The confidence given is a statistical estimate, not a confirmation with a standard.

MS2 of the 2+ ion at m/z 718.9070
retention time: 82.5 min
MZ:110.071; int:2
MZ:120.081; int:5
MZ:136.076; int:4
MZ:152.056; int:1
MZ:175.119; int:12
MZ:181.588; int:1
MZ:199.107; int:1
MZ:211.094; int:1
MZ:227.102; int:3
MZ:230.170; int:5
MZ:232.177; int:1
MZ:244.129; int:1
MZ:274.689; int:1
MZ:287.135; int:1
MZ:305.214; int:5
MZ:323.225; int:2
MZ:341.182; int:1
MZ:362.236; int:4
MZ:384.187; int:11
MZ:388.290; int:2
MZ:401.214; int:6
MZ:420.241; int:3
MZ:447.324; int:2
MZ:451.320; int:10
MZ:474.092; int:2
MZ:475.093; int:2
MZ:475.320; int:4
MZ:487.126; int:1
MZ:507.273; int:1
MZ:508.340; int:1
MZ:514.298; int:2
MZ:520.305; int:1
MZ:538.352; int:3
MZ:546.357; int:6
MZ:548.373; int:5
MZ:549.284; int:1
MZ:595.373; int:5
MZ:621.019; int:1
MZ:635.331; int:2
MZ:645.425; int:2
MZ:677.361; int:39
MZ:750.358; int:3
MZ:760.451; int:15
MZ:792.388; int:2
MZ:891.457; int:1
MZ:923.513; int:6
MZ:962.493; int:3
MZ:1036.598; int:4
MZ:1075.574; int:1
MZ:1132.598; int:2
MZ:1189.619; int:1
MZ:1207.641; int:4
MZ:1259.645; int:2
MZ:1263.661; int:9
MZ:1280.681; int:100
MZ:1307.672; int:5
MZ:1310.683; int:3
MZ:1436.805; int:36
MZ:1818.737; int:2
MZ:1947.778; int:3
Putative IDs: {"[TMTpro]-GIAVDYLPER": "99%"}
Modified residues: a TMTpro tag on the N-terminus; Elemental formula: C59[13C]7H106N14[15N]2O19; Explained intensity: 45%; Bond coverage: 8 of 9; Protein match: Prolyl 4-hydroxylase subunit alpha-1 (P4ha1, Q60715); Location: 277-286; Measured neutral mass: 1435.799 Da; Order not fixed by the main ion series: P8-E9
Interpreted peaks: 677.361 is y_5, 1436.805 is prec, 760.451 is b_5, 175.119 is y_1, 384.187 is y_3-NH3, 546.357 is b_3, 923.513 is b_6, 401.214 is y_3, 305.214 is intact tag, 475.320 is b_2, 136.076 is imm. Y, 362.236 is b_1, 1036.598 is b_7, 962.493 is y_8, 645.425 is b_4, 792.388 is y_6, 514.298 is y_4, 447.324 is a_2, 1075.574 is y_9, 891.457 is y_7, 287.135 is y_2-NH3

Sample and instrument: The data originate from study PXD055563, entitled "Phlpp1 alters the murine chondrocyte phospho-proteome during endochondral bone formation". Source organism: Mus musculus. Sample conditions: material: chondrocytes; extract: phosphopeptide enriched (Fe-NTA); fraction: 12. Protease: trypsin. The spectra were recorded on Orbitrap Fusion Lumos.